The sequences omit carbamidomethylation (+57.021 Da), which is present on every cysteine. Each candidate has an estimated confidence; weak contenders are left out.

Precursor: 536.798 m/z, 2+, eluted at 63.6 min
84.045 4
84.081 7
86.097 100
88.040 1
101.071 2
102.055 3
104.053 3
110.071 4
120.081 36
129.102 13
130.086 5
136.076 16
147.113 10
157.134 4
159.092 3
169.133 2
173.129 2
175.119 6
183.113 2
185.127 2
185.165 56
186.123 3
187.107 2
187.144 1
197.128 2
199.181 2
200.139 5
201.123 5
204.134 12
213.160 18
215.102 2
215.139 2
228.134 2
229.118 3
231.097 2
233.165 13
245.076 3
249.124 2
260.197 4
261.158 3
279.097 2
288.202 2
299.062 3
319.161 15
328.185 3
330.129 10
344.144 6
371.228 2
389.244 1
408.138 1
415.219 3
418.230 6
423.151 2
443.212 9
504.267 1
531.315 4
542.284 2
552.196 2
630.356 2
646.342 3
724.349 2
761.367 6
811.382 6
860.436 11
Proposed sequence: VIVDDLVDGK (99%)
Formula: C47H81N11O17
Theoretical neutral mass: 1071.5812 Da
Backbone bonds with an ion: 8 of 9
Measured neutral mass: 1071.581 Da
Fragment assignments: 147.113 (y1+), 204.134 (y2+), 319.161 (y3+), 418.230 (y4+), 531.315 (y5+), 646.342 (y6+), 761.367 (y7+), 860.436 (y8+), 213.160 (b2+), 542.284 (b5+), 129.102 (y1-H2O+), 130.086 (y1-NH3+), 186.123 (y2-H2O+), 187.107 (y2-NH3+), 185.165 (a2+), 201.123 (internal-DL-CO), 215.102 (internal-VD), 229.118 (internal-DL), 328.185 (internal-IVD), 330.129 (internal-VDD), 344.144 (internal-DDL), 443.212 (internal-IVDD), 84.081 (immonium K-NH3), 86.097 (immonium L/I), 88.040 (immonium D)

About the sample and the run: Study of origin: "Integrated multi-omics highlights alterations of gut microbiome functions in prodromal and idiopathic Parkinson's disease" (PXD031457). The sample: organism: human gut metagenome; material: feces. Proteolysis was carried out with trypsin. For these measurements the instrument was Q Exactive HF.